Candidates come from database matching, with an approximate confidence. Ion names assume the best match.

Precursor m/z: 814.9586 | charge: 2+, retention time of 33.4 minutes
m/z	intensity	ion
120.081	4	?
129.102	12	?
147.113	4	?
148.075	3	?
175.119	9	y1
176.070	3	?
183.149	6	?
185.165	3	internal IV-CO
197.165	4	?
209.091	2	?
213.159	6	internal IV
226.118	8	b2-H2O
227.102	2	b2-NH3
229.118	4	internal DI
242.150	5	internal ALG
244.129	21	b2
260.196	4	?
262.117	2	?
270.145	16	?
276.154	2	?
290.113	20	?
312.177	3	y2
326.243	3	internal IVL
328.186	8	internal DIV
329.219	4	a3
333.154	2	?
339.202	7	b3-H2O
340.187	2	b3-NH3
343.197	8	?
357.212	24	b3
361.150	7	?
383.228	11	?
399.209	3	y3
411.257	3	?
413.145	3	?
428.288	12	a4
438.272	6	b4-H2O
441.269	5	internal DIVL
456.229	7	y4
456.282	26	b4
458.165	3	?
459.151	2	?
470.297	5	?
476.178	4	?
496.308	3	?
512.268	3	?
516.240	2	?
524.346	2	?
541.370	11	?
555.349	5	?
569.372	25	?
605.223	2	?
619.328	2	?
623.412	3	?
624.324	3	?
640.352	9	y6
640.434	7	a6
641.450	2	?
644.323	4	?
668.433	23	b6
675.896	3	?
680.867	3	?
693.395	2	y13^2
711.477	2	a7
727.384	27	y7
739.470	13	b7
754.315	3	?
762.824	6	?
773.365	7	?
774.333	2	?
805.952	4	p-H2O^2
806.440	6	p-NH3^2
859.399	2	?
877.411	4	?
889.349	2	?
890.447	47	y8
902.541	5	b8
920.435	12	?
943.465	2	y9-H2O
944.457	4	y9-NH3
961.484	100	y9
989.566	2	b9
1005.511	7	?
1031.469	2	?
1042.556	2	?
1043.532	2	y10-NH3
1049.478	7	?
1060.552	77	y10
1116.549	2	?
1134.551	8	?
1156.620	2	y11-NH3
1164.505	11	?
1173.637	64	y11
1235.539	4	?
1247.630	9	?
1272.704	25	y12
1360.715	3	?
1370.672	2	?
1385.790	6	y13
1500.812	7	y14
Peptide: KDIVLVAYSALGSHR
Confidence: almost certain, 99%
Modified residues: none; Calculated mass: 1627.9046 Da; Intensity explained: 67%; Bond coverage: 13 of 14; Measured neutral mass: 1627.903 Da; Order not fixed by the main ion series: A10-L11

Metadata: organism=Homo sapiens. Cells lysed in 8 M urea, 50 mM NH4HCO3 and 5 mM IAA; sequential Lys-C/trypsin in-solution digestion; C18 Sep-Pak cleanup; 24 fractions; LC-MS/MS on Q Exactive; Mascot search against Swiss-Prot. The sample: run type: fraction series; strain: MHCC97H; material: cells; health: hepatocellular carcinoma; method: Q Exactive, data-dependent LC-MS/MS; fraction: fraction 17. Precursor fragmentation: HCD.